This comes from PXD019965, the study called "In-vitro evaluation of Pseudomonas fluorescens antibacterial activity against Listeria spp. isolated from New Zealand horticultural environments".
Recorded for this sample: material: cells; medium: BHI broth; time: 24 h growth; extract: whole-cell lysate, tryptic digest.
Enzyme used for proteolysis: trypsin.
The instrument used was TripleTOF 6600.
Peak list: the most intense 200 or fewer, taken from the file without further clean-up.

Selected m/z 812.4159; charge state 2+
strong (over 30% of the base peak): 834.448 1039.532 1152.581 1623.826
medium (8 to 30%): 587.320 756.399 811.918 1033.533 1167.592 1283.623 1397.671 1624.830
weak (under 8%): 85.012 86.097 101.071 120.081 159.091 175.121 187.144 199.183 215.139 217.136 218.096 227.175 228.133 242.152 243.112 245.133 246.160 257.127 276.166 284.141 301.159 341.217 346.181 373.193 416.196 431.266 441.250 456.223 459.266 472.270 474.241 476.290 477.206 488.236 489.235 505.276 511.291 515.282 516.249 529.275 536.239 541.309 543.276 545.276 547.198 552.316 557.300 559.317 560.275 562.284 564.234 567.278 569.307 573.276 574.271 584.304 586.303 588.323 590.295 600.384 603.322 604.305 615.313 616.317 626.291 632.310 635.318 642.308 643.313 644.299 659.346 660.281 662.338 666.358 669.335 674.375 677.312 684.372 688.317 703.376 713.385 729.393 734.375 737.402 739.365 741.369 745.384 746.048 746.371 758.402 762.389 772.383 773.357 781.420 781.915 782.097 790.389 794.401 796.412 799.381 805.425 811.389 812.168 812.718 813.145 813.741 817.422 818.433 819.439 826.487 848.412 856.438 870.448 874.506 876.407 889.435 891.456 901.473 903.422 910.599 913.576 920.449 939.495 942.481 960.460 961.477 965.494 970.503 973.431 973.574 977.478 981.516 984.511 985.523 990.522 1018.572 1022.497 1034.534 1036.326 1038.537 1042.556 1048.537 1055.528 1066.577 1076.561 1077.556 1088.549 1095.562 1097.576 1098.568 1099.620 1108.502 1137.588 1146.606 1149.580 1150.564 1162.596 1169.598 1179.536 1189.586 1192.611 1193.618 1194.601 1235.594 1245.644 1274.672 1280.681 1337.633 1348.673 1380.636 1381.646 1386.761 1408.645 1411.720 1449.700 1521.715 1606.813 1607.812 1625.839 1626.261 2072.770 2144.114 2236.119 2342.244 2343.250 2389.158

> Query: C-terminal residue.
Residue: arginine (R).

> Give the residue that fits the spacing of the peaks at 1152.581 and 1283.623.
A residue mass of 131.040, that of methionine (M), matches the observed gap of 131.042.

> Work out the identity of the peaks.
1623.826,prec
834.448,y7
1152.581,y11
1624.830,prec isotope
1397.671,y13
1283.623,y12
1095.562,y10
341.217,b3
790.389,b8
1038.537,y9
981.516,y8
1625.839,prec 2nd isotope
773.357,b8-NH3
199.183,a2
86.097,Imm-L/I
227.175,b2
120.081,Imm-F
643.313,b7
175.121,y1
666.358,y5
552.316,y4
1380.636,y13-NH3
626.291,b7-NH3
772.383,b8-H2O
737.402,y6
817.422,y7-NH3
1235.594,b12
1381.646,y13-NH3 isotope
276.166,y2
1449.700,b14
416.196,INMG internal
529.275,b5
1348.673,b13
642.308,y12++
586.303,b6

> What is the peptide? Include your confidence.
1) LINMGGGFPANYITR	very strong

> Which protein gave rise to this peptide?
ornithine decarboxylase (ldc, A0A5E6MTK8), residues 221 to 235; number of other genes with the same peptide: 16.